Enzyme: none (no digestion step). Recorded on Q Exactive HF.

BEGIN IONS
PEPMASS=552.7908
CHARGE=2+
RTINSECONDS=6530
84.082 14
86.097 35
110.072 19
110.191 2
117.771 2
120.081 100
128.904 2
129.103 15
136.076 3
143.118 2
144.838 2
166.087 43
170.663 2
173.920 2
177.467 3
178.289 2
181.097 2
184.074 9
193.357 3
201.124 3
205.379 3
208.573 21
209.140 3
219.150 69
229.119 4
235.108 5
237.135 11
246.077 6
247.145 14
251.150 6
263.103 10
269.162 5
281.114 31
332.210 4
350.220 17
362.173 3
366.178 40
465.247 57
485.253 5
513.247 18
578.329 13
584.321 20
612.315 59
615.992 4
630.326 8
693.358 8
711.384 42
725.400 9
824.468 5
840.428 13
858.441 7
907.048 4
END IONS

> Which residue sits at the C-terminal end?
The residue is phenylalanine (F).

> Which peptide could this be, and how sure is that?
VFDIHVIDF
How sure: 99%
Close rivals: none in contention

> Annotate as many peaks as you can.
Imm-L/I 86.097
Imm-H 110.072
Imm-F 120.081
y1 166.087
internal DI-28 201.124
internal HV-28 209.140
a2 219.150
internal DI 229.119
internal HV 237.135
b2 247.145
internal IH 251.150
y2-18 263.103
y2 281.114
internal IHV 350.220
b3 362.173
internal DIH 366.178
internal DIHV 465.247
internal FDIH 513.247
a5 584.321
b5 612.315
y5 630.326
b6 711.384
y6-18 725.400
b7 824.468
y7-18 840.428
y7 858.441